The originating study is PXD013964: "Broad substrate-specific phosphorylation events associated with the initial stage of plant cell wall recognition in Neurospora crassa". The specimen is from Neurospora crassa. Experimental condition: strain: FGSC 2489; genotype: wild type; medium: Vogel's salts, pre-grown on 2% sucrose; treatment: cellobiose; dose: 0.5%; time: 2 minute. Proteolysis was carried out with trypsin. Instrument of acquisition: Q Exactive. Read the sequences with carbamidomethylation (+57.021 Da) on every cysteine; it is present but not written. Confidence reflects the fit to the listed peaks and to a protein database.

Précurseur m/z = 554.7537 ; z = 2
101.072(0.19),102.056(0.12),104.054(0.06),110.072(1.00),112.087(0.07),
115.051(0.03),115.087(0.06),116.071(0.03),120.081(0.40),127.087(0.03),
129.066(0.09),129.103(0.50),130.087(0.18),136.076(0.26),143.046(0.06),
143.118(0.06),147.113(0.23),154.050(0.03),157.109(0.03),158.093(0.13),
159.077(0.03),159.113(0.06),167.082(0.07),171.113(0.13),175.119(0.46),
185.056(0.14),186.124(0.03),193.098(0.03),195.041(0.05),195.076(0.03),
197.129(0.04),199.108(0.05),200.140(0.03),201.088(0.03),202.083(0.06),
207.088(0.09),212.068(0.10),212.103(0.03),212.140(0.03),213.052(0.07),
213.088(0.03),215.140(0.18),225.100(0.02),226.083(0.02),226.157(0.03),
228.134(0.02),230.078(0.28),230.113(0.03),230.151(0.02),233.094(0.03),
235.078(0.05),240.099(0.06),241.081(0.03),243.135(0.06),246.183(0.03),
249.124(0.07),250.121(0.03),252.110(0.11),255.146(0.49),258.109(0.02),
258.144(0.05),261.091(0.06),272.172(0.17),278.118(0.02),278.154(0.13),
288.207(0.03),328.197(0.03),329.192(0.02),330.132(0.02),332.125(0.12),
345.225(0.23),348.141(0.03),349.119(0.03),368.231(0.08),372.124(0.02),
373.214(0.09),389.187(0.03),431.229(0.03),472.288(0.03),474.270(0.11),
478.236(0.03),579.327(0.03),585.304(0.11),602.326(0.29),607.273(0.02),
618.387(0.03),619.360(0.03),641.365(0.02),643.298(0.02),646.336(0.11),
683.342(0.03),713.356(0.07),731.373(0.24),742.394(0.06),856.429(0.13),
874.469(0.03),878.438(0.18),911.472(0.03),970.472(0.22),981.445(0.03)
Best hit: DNFEQEGIR picked at isotope +1 (0.90)
Monoisotopic mass: 1106.4993 Da; Matched intensity: 33%; Bond coverage: 7 of 8
Peaks accounted for: 101.072 = imm Q; 102.056 = imm E; 112.087 = imm R-17; 120.081 = imm F; 157.109 = y1-18; 158.093 = y1-17; 175.119 = y1; 202.083 = a2; 212.068 = b2-18; 213.052 = b2-17; 230.078 = b2; 288.207 = y2; 328.197 = y3-17; 345.225 = y3; 474.270 = y4; 585.304 = y5-17; 602.326 = y5; 713.356 = y6-18; 731.373 = y6; 878.438 = y7